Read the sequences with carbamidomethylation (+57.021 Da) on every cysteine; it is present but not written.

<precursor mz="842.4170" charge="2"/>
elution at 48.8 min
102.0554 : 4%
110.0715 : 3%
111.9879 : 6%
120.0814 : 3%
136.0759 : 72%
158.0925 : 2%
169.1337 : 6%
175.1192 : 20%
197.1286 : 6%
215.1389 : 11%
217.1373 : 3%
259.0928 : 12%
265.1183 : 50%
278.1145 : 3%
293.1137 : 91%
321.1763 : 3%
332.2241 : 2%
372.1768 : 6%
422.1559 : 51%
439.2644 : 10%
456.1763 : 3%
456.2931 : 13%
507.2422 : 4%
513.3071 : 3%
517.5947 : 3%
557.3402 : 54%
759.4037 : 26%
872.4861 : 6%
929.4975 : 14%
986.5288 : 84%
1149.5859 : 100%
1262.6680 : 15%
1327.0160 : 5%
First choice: YEEIYGGISDTPALR [secure, 99%]
PTMs: none; Theoretical neutral mass: 1682.8152 Da; Precursor mass error: +2.5 ppm; Share of listed intensity explained: 91%; Cleavages seen: 10 of 14; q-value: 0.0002; Order taken from the database: Y1-E2, S9-D10, P12-L14
Peak identities: immonium E = 102.06, immonium Y = 136.08, y1-NH3 = 158.09, y1 = 175.12, int(EE) = 259.09, a2 = 265.12, int(YGG) = 278.11, b2 = 293.11, int(EEI) = 372.18, b3 = 422.16, y4-NH3 = 439.26, y4 = 456.29, y5 = 557.34, y7 = 759.40, y8 = 872.49, y9 = 929.50, y10 = 986.53, y11 = 1149.59, y12 = 1262.67

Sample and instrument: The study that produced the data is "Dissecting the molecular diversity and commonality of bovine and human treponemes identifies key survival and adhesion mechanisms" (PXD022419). Experimental condition: organism: Treponema pedis; material: cell pellet. Protein digestion was performed with trypsin. Instrument used: Q Exactive.